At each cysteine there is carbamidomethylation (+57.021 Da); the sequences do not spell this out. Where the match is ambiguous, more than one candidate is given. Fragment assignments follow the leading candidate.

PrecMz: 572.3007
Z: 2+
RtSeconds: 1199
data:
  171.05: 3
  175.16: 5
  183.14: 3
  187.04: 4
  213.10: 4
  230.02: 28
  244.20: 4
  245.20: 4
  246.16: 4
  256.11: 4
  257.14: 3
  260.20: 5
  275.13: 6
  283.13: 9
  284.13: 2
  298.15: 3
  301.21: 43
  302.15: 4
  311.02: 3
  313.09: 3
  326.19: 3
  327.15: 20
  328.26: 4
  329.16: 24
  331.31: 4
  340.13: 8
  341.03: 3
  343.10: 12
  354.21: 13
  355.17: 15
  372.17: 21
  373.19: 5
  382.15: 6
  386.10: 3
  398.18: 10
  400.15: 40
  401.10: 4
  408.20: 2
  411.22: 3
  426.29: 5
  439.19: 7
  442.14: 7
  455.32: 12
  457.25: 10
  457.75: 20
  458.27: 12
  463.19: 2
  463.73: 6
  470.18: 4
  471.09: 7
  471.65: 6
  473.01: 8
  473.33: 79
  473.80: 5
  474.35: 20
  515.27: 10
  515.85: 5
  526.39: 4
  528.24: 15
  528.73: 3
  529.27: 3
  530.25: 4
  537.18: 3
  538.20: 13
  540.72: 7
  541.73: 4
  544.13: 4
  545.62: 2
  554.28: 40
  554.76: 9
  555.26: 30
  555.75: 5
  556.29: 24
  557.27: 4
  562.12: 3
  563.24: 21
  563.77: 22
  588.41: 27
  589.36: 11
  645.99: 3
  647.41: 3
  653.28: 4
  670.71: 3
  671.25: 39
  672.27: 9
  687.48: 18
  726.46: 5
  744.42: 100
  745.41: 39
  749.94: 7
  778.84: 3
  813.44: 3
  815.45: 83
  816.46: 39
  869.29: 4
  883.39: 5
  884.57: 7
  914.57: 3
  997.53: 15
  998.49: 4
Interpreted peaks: {"744.42": "y7", "815.45": "y8", "473.33": "y4", "301.21": "a4", "400.15": "b5", "671.25": "b8", "745.41": "y7 M+1", "816.46": "y8 M+1", "230.02": "b3", "588.41": "y5", "329.16": "b4", "556.29": "b7", "563.24": "precursor-H2O^2", "372.17": "a5", "457.75": "y9^2", "687.48": "y6", "997.53": "b11", "538.20": "b7-H2O", "455.32": "y4-H2O", "589.36": "y5 M+1", "457.25": "b6", "515.27": "y10^2", "672.27": "b8 M+1", "439.19": "b6-H2O", "275.13": "y2", "382.15": "b5-H2O", "726.46": "y7-H2O", "653.28": "b8-H2O", "998.49": "b11 M+1", "401.10": "b5 M+1", "557.27": "b7 M+1", "914.57": "y9"}
Rank 1: GGDVAGVDPTKK
Match confidence: 0.99
Alternatives: none in contention
Calculated monoisotopic mass: 1142.5932 Da
Mass error: -5.5 ppm
Intensity explained: 63%
Backbone bonds with an ion: 9 of 11
Protein match: HP domain-containing protein (AB1Y20_017897, A0AB34JQ23)
Taxon: Prymnesium parvum
Residues whose order the peaks leave open: P9-T10

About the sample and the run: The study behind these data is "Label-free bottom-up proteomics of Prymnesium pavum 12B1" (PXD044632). The material is from Prymnesium parvum. The sample: strain: 12B1; material: lyophilized cell pellet; extract: tryptic peptides (urea/SDS lysate). The sample was digested using trypsin. Setup: Orbitrap Fusion, CID. Fragment masses are of low resolution, good to about 0.5 m/z.